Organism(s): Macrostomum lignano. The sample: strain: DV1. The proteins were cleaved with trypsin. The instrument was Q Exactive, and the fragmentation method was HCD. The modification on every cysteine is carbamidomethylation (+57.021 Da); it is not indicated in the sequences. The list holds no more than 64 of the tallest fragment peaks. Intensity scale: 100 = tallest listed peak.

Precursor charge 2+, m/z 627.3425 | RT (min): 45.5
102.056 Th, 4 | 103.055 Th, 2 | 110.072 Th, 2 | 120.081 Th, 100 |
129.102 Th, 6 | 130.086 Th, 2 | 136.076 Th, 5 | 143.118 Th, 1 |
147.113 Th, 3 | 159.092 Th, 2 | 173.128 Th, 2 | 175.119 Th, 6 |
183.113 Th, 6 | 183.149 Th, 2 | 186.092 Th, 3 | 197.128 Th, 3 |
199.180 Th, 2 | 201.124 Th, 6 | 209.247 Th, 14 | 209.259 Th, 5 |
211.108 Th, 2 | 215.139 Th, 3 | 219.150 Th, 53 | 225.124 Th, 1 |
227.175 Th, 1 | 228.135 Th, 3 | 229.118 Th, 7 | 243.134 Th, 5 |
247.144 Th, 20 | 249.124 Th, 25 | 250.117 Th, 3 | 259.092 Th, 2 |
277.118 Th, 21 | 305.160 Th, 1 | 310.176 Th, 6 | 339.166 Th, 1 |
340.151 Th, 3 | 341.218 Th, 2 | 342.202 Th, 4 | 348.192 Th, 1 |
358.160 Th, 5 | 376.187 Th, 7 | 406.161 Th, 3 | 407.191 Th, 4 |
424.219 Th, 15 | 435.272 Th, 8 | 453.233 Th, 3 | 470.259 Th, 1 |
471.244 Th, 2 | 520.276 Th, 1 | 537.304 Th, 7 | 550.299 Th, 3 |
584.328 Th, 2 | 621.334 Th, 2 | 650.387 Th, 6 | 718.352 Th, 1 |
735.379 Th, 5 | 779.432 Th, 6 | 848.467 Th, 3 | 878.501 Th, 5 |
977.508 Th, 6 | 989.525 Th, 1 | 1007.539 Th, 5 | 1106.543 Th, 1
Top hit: VFEVELINYK [99%]
Modifications: none
Precursor error: +0.1 ppm
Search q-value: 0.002
Protein match: peptidylprolyl isomerase (BOX15_Mlig028979g1, A0A267F7U4)
Position in protein: 99-108
What each peak is: 147.113 -> y1, 310.176 -> y2, 424.219 -> y3, 537.304 -> y4, 650.387 -> y5, 779.432 -> y6, 878.501 -> y7, 1007.539 -> y8, 247.144 -> b2, 376.187 -> b3, 129.102 -> y1-H2O, 130.086 -> y1-NH3, 407.191 -> y3-NH3, 520.276 -> y4-NH3, 989.525 -> y8-H2O, 219.150 -> a2, 348.192 -> a3, 199.180 -> internal LI-CO, 201.124 -> internal EV-CO, 211.108 -> internal EV-H2O, 215.139 -> internal EL-CO, 225.124 -> internal EL-H2O, 227.175 -> internal LI, 228.135 -> internal IN, 229.118 -> internal EV, 243.134 -> internal EL, 249.124 -> internal FE-CO, 277.118 -> internal FE, 340.151 -> internal EVE-H2O, 341.218 -> internal LIN, 342.202 -> internal VEL, 358.160 -> internal EVE, 470.259 -> internal ELIN, 471.244 -> internal EVEL, 102.056 -> imm. E, 120.081 -> imm. F, 136.076 -> imm. Y